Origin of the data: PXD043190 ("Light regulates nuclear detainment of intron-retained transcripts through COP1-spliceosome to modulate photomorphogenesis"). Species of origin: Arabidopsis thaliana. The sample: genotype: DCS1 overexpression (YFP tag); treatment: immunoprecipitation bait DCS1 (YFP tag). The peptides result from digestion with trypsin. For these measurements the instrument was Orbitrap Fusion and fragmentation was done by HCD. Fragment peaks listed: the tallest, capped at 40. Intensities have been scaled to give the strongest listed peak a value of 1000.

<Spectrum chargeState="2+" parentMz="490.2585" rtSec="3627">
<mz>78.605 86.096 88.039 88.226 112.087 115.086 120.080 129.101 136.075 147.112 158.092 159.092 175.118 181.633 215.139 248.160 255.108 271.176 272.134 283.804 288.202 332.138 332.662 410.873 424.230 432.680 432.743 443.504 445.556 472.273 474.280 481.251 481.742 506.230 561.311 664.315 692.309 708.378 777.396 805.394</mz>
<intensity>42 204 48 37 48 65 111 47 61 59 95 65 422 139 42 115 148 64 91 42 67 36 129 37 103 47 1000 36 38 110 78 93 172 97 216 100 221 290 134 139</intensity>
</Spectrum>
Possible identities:
1. DRFSWLR, probability 99%
Modifications: none | Chemical formula: C45H66N14O11 | Monoisotopic mass: 978.5035 Da | Measured neutral mass: 978.502 Da
Peak identities: y(1) at 175.118; y(2) at 288.202; y(3) at 474.280; y(4) at 561.311; y(5) at 708.378; y(6)²⁺ at 432.743; b(2) at 272.134; b(4) at 506.230; b(5) at 692.309; b(6) at 805.394; y(1)-NH3 at 158.092; y(2)-NH3 at 271.176; y(6)-NH3²⁺ at 424.230; b(2)-NH3 at 255.108; a(1) at 88.039; a(5) at 664.315; a(6) at 777.396; p-H2O²⁺ at 481.251; p-NH3²⁺ at 481.742; immonium L/I at 86.096; immonium R-NH3 at 112.087; immonium F at 120.080; immonium W at 159.092